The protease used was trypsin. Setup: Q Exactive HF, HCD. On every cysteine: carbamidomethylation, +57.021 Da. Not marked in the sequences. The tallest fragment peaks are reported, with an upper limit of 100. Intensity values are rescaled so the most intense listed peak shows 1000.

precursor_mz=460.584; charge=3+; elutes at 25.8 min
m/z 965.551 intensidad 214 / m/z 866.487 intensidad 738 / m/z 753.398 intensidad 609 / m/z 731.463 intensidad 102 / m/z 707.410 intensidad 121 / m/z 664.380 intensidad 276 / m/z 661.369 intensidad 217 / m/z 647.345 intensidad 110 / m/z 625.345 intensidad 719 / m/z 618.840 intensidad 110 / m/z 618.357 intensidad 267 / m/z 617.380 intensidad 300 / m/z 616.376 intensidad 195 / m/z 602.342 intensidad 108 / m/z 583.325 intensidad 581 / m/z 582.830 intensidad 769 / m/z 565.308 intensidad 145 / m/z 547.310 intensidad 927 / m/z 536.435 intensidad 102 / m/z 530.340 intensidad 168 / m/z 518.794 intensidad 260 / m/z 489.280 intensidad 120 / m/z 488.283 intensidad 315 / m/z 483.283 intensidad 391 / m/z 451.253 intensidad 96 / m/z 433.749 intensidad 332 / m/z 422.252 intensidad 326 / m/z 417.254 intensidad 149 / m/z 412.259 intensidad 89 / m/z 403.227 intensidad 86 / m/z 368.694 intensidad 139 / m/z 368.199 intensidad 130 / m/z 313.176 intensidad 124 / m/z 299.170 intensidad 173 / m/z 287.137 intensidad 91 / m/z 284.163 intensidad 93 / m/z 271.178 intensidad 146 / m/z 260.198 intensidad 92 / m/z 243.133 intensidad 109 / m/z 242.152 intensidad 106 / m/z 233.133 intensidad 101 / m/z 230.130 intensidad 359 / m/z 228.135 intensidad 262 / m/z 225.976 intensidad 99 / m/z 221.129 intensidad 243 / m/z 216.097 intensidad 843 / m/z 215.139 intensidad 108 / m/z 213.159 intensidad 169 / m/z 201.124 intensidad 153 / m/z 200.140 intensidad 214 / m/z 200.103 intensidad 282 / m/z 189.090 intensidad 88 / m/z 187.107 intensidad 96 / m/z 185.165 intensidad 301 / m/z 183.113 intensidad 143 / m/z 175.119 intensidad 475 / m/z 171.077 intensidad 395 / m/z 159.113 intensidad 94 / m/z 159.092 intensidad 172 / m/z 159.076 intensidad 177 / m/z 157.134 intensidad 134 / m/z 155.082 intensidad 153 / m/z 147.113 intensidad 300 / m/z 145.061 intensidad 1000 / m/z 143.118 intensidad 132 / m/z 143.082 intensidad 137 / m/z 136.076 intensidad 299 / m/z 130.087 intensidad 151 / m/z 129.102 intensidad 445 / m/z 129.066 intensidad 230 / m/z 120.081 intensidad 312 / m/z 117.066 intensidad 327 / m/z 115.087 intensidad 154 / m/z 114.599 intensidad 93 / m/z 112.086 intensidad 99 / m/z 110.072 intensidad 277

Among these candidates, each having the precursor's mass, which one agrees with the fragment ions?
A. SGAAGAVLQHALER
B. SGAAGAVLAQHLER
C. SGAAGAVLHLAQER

Option A. The number of matched b and y ions is 17 for A, 14 for B and 13 for C.

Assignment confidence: very high
Annotated peaks: 175.12 y1, 417.25 y3, 488.28 y4, 625.35 y5, 313.18 y5²⁺, 753.40 y6, 866.49 y7, 433.75 y7²⁺, 965.55 y8, 483.28 y8²⁺, 518.79 y9²⁺, 547.31 y10²⁺, 582.83 y11²⁺, 618.36 y12²⁺, 145.06 b2, 216.10 b3, 287.14 b4, 368.20 y6-H2O²⁺, 368.69 y6-NH3²⁺, 117.07 a2, 115.09 internal AA-CO, 129.07 internal GA, 143.08 internal AA, 185.17 internal VL-CO, 200.10 internal GAA, 213.16 internal VL, 215.14 internal LE-CO, 228.14 internal GAV, 242.15 internal LQ, 243.13 internal LE, 299.17 internal AGAV, 412.26 internal AVLQ, 110.07 Imm-H, 112.09 Imm-R-NH3